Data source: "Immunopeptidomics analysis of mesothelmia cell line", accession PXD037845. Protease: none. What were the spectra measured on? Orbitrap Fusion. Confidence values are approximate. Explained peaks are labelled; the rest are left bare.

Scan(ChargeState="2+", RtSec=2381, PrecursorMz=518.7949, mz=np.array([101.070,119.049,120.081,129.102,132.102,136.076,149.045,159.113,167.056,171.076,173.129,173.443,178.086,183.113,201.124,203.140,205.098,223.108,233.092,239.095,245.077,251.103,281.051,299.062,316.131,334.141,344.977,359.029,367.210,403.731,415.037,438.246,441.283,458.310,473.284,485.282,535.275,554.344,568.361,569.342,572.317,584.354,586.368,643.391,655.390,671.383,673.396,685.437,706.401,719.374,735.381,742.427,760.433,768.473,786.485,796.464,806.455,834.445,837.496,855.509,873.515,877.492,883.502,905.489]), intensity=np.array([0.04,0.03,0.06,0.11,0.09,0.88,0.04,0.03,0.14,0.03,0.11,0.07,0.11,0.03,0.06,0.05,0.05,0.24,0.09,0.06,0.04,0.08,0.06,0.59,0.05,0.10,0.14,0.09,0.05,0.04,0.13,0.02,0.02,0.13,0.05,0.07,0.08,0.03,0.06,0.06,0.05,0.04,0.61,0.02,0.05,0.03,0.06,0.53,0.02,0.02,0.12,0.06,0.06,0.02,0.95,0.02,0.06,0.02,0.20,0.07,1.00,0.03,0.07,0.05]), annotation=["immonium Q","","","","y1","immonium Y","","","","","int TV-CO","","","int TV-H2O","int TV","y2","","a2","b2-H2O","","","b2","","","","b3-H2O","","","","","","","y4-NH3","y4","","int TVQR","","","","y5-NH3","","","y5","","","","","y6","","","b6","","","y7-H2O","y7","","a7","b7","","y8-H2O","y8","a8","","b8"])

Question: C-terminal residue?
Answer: That is leucine or isoleucine (L/I).

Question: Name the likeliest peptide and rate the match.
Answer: YSTVQRVAL 99%

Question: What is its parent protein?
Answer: Protein RIC-3 (RIC3, Q7Z5B4), residues 3 to 11.